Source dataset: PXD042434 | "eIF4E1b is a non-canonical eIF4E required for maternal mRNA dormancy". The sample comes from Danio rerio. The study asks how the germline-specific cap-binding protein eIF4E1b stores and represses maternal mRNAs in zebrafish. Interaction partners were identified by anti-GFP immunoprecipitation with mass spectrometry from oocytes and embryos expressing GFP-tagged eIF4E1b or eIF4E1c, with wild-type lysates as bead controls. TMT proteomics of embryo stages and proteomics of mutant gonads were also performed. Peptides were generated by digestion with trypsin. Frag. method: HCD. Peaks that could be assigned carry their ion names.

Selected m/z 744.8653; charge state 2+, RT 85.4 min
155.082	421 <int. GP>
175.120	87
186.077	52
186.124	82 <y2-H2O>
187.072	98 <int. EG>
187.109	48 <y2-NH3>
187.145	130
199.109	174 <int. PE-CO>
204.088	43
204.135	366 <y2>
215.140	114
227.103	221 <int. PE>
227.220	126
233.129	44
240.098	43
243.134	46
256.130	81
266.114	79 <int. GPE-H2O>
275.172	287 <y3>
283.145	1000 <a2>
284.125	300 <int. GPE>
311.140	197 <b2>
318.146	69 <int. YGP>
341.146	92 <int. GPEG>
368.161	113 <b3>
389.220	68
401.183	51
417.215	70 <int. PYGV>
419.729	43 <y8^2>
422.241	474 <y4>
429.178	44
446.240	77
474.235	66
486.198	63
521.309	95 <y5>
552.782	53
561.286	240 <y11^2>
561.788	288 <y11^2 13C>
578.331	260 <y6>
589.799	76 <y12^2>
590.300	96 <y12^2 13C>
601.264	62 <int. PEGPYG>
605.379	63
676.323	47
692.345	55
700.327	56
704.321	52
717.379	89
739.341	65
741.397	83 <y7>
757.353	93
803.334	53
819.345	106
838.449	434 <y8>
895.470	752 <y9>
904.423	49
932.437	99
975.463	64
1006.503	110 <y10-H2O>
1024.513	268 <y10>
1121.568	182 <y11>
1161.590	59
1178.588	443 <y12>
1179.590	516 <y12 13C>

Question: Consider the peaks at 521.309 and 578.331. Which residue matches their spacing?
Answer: That is a gap of 57.022, so it matches glycine (G) (residue mass 57.021).

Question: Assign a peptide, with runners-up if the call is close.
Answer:
#1 FYGPEGPYGVFAGK	0.99

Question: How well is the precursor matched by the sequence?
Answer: Compared with the calculated m/z (744.8615), the error amounts to +5.1 ppm.